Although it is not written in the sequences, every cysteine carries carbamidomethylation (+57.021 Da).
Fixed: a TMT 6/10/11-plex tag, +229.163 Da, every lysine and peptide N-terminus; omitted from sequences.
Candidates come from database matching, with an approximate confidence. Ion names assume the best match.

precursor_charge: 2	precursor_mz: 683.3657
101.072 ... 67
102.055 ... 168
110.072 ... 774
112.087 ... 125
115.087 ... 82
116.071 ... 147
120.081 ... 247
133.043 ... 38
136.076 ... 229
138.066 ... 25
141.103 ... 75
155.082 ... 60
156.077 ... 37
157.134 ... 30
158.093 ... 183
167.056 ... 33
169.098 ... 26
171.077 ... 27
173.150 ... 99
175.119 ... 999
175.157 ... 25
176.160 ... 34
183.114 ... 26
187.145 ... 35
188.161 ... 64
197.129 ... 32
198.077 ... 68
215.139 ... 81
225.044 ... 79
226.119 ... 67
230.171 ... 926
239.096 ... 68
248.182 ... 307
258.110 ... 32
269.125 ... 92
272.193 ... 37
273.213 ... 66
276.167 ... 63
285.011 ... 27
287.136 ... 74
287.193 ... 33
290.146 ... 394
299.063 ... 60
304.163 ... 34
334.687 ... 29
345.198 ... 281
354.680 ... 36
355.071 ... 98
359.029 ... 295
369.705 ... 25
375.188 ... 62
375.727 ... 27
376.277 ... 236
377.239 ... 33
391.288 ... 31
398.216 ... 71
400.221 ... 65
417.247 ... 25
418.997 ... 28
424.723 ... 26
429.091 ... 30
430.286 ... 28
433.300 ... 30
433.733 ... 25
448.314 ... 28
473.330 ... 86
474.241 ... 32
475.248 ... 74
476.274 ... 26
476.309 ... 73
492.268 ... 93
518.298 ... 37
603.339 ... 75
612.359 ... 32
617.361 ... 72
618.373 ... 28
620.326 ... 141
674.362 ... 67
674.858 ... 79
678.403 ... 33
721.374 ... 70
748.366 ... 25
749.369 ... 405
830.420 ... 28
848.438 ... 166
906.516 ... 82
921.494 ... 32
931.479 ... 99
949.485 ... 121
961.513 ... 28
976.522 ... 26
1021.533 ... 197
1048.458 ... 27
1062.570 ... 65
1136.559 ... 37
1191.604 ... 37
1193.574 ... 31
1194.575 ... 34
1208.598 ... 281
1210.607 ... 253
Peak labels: 175.119 y1 +R, 304.163 y2 +E, 417.247 y3 +L, 518.298 y4 +T, 617.361 y5 +V, 1021.533 y8 +FQE, 345.198 b1 +D, 492.268 b2 +F, 620.326 b3 +Q, 749.369 b4 +E, 848.438 b5 +V, 949.485 b6 +T, 1062.570 b7 +L, 1191.604 b8 +E, 158.093 y1-NH3, 287.136 y2-NH3, 400.221 y3-NH3, 830.420 b5-H2O, 931.479 b6-H2O, 721.374 a4, 921.494 a6, 674.362 precursor-H2O++, 674.858 precursor-NH3++, 101.072 imm. Q, 102.055 imm. E, 112.087 imm. R-NH3, 120.081 imm. F, 230.171 tag ion
Leading candidate: DFQEVTLER (0.99)
Modifications: only the fixed ones; Elemental formula: C57[13C]4H97N14[15N]O20; Calculated monoisotopic mass: 1364.7139 Da; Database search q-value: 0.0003; From protein: Nuclear prelamin A recognition factor (NARF, I3KUG8); Residues: 330-338; Taxon: Oreochromis niloticus; Precursor neutral mass: 1364.717 Da; Residues whose order the peaks leave open: none

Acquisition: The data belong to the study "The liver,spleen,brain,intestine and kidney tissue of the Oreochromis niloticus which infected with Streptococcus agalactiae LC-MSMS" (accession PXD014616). The sample was prepared from Oreochromis niloticus niloticus. Protein digestion was performed with trypsin. How were the spectra acquired? On Q Exactive, using HCD.